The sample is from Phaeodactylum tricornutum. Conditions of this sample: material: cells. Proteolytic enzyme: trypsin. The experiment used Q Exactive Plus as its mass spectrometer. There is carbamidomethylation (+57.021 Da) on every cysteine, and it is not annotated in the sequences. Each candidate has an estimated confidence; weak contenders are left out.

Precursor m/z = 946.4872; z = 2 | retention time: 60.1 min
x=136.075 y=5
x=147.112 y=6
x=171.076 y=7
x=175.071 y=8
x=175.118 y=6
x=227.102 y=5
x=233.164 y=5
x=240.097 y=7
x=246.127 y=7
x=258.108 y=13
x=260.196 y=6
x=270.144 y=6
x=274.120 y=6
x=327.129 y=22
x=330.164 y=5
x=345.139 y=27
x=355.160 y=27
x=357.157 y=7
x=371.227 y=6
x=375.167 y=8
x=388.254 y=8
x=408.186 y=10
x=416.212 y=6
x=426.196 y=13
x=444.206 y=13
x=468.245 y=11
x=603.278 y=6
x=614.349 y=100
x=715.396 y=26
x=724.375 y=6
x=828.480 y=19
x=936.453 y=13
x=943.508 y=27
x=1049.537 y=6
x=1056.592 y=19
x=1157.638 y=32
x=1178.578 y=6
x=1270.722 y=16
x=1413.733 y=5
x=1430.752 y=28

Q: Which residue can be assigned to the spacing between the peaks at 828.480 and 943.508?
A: A gap of 115.028 fits aspartate (D), residue mass 115.027.

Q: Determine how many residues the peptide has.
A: 17 residues.

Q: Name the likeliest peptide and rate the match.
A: {"SSTSVCLTLDLTPEQIK": "firm, 99%"}

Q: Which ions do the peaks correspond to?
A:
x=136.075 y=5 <unknown>
x=147.112 y=6 <y1>
x=171.076 y=7 <unknown>
x=175.071 y=8 <b2>
x=175.118 y=6 <unknown>
x=227.102 y=5 <internal PE>
x=233.164 y=5 <unknown>
x=240.097 y=7 <unknown>
x=246.127 y=7 <internal CL-CO>
x=258.108 y=13 <b3-H2O>
x=260.196 y=6 <y2>
x=270.144 y=6 <unknown>
x=274.120 y=6 <internal CL>
x=327.129 y=22 <unknown>
x=330.164 y=5 <internal TLD>
x=345.139 y=27 <b4-H2O>
x=355.160 y=27 <internal PEQ>
x=357.157 y=7 <internal CLT-H2O>
x=371.227 y=6 <y3-NH3>
x=375.167 y=8 <internal CLT>
x=388.254 y=8 <y3>
x=408.186 y=10 <unknown>
x=416.212 y=6 <unknown>
x=426.196 y=13 <unknown>
x=444.206 y=13 <b5-H2O>
x=468.245 y=11 <internal PEQI>
x=603.278 y=6 <unknown>
x=614.349 y=100 <y5>
x=715.396 y=26 <y6>
x=724.375 y=6 <unknown>
x=828.480 y=19 <y7>
x=936.453 y=13 <unknown>
x=943.508 y=27 <y8>
x=1049.537 y=6 <unknown>
x=1056.592 y=19 <y9>
x=1157.638 y=32 <y10>
x=1178.578 y=6 <unknown>
x=1270.722 y=16 <y11>
x=1413.733 y=5 <y12-NH3>
x=1430.752 y=28 <y12>

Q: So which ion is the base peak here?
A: The peak at m/z 614.349 is assigned to y5, which represents the last 5 residues (PEQIK), charge 1+.